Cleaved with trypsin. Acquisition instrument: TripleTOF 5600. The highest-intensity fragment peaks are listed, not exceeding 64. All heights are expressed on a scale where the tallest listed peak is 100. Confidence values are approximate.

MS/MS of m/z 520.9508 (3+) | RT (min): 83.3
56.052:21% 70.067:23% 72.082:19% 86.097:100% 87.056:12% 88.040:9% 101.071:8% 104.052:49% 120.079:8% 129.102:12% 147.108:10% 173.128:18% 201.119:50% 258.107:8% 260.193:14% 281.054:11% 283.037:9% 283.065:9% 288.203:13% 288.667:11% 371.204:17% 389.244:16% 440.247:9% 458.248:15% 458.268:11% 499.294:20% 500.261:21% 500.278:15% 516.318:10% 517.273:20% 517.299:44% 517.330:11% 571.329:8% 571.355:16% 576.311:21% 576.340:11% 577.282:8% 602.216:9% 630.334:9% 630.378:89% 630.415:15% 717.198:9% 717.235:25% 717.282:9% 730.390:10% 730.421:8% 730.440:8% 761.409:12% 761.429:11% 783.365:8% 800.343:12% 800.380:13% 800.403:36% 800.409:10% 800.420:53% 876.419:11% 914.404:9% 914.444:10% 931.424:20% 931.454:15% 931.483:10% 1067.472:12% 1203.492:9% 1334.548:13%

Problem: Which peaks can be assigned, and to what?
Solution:
| m/z | ion |
|---|---|
| 147.108 | y(1) |
| 260.193 | y(2) |
| 389.244 | y(3) |
| 517.299 | y(4) |
| 630.378 | y(5) |
| 761.429 | y(6) |
| 876.419 | y(7) |
| 458.268 | b(4) |
| 571.355 | b(5) |
| 800.409 | b(7) |
| 931.454 | b(8) |
| 129.102 | y(1)-H2O |
| 499.294 | y(4)-H2O |
| 500.278 | y(4)-NH3 |
| 440.247 | b(4)-H2O |
| 783.365 | b(7)-NH3 |
| 914.444 | b(8)-NH3 |
| 258.107 | int QE |
| 86.097 | immonium L/I |
| 87.056 | immonium N |
| 88.040 | immonium D |
| 101.071 | immonium Q |
| 104.052 | immonium M |

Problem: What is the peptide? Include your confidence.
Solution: KLSEINDMIQELK
Match probability: 0.99